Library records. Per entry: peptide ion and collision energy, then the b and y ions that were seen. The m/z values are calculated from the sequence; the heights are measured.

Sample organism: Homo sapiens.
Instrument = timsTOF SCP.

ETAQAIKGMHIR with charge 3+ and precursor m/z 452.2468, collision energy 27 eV
(213.135,11) [y3++]
(231.098,15) [b2+]
(288.203,67) [y2+]
(307.166,34) [y5++]
(371.213,22) [y6++]
(371.708,26) [b7++]
(425.262,62) [y3+]
(427.755,33) [y7++]
(430.193,4) [b4+]
(463.274,54) [y8++]
(527.303,49) [y9++]
(556.302,26) [y4+]
(562.821,25) [y10++]
(613.324,92) [y5+]
(613.345,33) [y11++]
(614.314,29) [b6+]
(741.419,100) [y6+]
(742.409,20) [b7+]
(854.503,13) [y7+]
(925.540,19) [y8+]
(1053.599,8) [y9+]

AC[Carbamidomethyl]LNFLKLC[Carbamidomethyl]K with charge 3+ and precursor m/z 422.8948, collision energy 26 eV
(307.143,100) [y2+]
(420.228,53) [y3+]
(459.202,92) [b4+]
(461.763,86) [y7++]
(518.305,100) [y8++]
(548.323,65) [y4+]
(661.407,84) [y5+]
(922.518,43) [y7+]

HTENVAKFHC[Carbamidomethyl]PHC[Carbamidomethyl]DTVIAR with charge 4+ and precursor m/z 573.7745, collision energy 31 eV
(239.114,66) [b2+]
(280.182,44) [y5++]
(359.240,11) [y3+]
(368.156,42) [b3+]
(390.704,86) [b7++]
(458.309,72) [y4+]
(464.238,60) [b8++]
(482.199,45) [b4+]
(486.240,63) [y8++]
(532.767,62) [b9++]
(534.766,60) [y9++]
(559.356,88) [y5+]
(581.268,77) [b5+]
(614.782,84) [y10++]
(652.305,95) [b6+]
(674.383,70) [y6+]
(683.311,56) [y11++]
(756.845,100) [y12++]
(780.400,21) [b7+]
(834.414,38) [y7+]
(856.411,24) [y14++]
(905.946,64) [y15++]
(967.425,24) [b16++]
(1068.526,23) [y9+]
(1228.556,33) [y10+]

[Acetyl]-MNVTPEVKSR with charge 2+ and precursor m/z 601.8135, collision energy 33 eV
(288.101,82) [b2+]
(387.170,39) [b3+]
(390.246,38) [y3+]
(488.217,37) [b4+]
(489.314,60) [y4+]
(618.357,17) [y5+]
(715.410,100) [y6+]
(816.457,70) [y7+]
(915.526,40) [y8+]

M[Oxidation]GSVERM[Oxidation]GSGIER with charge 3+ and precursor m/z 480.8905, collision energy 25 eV
(304.162,45) [y2+]
(417.246,88) [y3+]
(461.232,69) [y8++]
(474.267,86) [y4+]
(525.753,59) [y9++]
(561.299,68) [y5+]
(575.288,89) [y10++]
(618.321,100) [y6+]
(618.804,82) [y11++]
(647.314,89) [y12++]

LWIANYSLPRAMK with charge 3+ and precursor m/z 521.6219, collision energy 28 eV
(300.171,27) [b2+]
(401.734,34) [y7++]
(483.266,100) [y8++]
(505.292,33) [y4+]
(540.287,77) [y9++]
(575.805,63) [y10++]
(602.344,29) [y5+]
(632.348,35) [y11++]
(715.428,15) [y6+]
(802.460,21) [y7+]
(965.524,14) [y8+]
(1079.567,18) [y9+]

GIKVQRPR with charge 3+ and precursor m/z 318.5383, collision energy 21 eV
(272.172,77) [y2+]
(328.204,65) [y5++]
(392.251,100) [y6++]
(428.273,65) [y3+]
(556.331,27) [y4+]
(655.400,41) [y5+]

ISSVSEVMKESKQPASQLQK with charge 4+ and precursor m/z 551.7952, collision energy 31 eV
(275.171,54) [y2+]
(386.222,93) [y7++]
(388.255,50) [y3+]
(474.256,41) [b5+]
(481.255,95) [b9++]
(514.298,34) [y9++]
(516.314,59) [y4+]
(603.346,46) [y5+]
(702.367,100) [b7+]
(717.369,24) [b13++]
(771.436,51) [y7+]
(801.438,64) [y14++]
(833.407,28) [b8+]
(909.475,67) [y16++]
(1114.621,43) [y10+]
(1243.664,19) [y11+]

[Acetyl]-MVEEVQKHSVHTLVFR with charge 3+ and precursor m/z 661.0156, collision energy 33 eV
(273.127,100) [b2+]
(322.187,35) [y2+]
(386.727,39) [y6++]
(402.169,30) [b3+]
(421.256,57) [y3+]
(436.261,33) [y7++]
(479.777,64) [y8++]
(512.250,30) [b8++]
(531.212,24) [b4+]
(534.340,69) [y4+]
(548.307,20) [y9++]
(555.766,52) [b9++]
(605.300,33) [b10++]
(612.354,53) [y10++]
(630.280,17) [b5+]
(635.388,37) [y5+]
(673.830,30) [b11++]
(676.383,25) [y11++]
(725.917,43) [y12++]
(772.446,36) [y6+]
(790.439,29) [y13++]
(854.960,63) [y14++]
(871.515,28) [y7+]
(958.547,44) [y8+]
(1095.606,13) [y9+]
(1223.701,35) [y10+]